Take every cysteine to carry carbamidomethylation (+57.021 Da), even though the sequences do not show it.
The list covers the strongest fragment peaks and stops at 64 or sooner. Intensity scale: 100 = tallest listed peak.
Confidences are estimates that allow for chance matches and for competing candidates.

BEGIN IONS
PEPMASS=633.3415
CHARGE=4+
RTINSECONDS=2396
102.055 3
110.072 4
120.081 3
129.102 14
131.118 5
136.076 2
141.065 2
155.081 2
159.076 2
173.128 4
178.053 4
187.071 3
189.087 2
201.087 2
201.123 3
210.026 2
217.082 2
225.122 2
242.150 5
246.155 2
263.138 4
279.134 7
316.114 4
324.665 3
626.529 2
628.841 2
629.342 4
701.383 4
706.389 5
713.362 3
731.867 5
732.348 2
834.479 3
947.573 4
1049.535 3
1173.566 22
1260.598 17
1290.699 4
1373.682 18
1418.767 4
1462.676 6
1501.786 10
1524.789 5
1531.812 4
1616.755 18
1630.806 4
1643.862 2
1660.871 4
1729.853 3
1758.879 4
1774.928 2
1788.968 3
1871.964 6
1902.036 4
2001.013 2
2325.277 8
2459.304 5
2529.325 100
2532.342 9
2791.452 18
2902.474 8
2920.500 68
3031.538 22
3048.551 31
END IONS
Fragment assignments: 102.055 E immonium; 136.076 Y immonium; 159.076 a2; 187.071 b2; 279.134 y2; 316.114 b3; 628.841 precursor-H2O^4+; 701.383 y18^3+; 706.389 y6; 834.479 y7; 947.573 y8; 1418.767 y12; 1643.862 y14-H2O; 1774.928 y15; 2459.304 y21
Call: ADELKAKIDQNVEELKGRLTPY
Match probability: 0.90
Next best: none found
PTMs: none; Molecular formula: C111H184N30O37; Calculated mass: 2529.3439 Da; Error: -2.8 ppm; Explained intensity: 10%; Bond coverage: 10 of 21; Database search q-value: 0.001; Protein: Apolipoprotein A-IV (APOA4, P06727); Species: Homo sapiens; Precursor neutral mass: 2529.337 Da; Order taken from the database: K5-K7, I8-Q10, N11-E14, G17-T20, P21-Y22

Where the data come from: The biological material was derived from Homo sapiens. The samples were not digested with a protease. Instrument of acquisition: Q Exactive.